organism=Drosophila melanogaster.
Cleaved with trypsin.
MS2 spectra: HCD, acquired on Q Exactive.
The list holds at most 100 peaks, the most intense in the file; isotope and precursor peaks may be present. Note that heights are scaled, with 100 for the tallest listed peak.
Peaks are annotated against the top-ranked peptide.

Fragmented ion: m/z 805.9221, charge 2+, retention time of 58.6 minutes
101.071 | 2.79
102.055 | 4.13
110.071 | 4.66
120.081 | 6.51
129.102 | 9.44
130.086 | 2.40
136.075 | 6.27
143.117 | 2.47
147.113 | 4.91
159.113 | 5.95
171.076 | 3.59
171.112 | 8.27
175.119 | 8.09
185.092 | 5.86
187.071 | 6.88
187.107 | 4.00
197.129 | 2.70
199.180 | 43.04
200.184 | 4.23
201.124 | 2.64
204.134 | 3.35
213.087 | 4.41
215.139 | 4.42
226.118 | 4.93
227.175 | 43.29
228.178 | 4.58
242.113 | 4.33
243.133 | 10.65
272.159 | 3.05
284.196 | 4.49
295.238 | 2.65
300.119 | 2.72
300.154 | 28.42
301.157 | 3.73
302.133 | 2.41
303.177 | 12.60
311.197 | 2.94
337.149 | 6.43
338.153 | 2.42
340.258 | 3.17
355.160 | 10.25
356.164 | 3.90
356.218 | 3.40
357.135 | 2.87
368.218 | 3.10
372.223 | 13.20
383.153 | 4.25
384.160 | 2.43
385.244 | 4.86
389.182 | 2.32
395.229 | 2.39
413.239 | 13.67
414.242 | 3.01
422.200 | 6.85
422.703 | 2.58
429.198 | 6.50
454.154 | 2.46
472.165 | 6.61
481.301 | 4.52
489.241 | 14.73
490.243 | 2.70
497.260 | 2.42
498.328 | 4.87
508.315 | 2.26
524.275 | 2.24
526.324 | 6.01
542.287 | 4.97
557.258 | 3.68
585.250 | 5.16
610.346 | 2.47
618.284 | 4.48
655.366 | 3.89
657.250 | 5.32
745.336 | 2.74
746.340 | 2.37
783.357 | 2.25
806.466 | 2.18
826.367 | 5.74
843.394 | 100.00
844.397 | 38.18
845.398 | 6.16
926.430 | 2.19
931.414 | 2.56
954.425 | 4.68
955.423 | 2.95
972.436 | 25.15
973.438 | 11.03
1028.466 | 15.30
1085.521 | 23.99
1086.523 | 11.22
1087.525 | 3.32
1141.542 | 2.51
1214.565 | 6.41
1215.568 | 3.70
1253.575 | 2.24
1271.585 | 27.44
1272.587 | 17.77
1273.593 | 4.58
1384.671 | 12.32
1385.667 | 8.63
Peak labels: 843.394 [y7]; 227.175 [b2]; 199.180 [a2]; 844.397 [y7 isotope]; 300.154 [internal LGE]; 1271.585 [y11]; 972.436 [y8]; 1085.521 [y9]; 1272.587 [y11 isotope]; 489.241 [y4]; 413.239 [internal LLGE]; 303.177 [y2]; 1384.671 [y12]; 1086.523 [y9 isotope]; 973.438 [y8 isotope]; 243.133 [internal EL]; 355.160 [internal EPQ]; 1385.667 [y12 isotope]; 171.112 [internal LG]; 175.119 [y1]; 187.071 [internal GE]; 422.200 [y7++]; 429.198 [internal GELE]; 337.149 [internal EPQ-H2O]; 1214.565 [y10]; 845.398 [y7 2nd isotope]; 526.324 [b5]; 826.367 [y7-NH3]; 226.118 [internal PQ]; 498.328 [a5]; 954.425 [y8-H2O]; 228.178 [b2 isotope]; 1273.593 [y11 2nd isotope]; 284.196 [internal LLG]; 618.284 [y5]; 215.139 [internal EL-CO]; 200.184 [a2 isotope]; 102.055 [imm(E)]; 356.164 [internal EPQ isotope]; 301.157 [internal LGE isotope]; 1215.568 [y10 isotope]; 1087.525 [y9 2nd isotope]; 340.258 [b3]; 414.242 [internal LLGE isotope]; 955.423 [y8-H2O isotope]; 101.071 [imm(Q)]; 490.243 [y4 isotope]; 422.703 [y7++ isotope]; 143.117 [internal LG-CO]; 338.153 [internal EPQ-H2O isotope]; 508.315 [b5-H2O]; 1253.575 [y11-H2O]
Likeliest peptide: LLLGELEPQEGEQR (high)
Modifications: none
Molecular formula: C69H115N19O25
Theoretical neutral mass: 1609.8312 Da
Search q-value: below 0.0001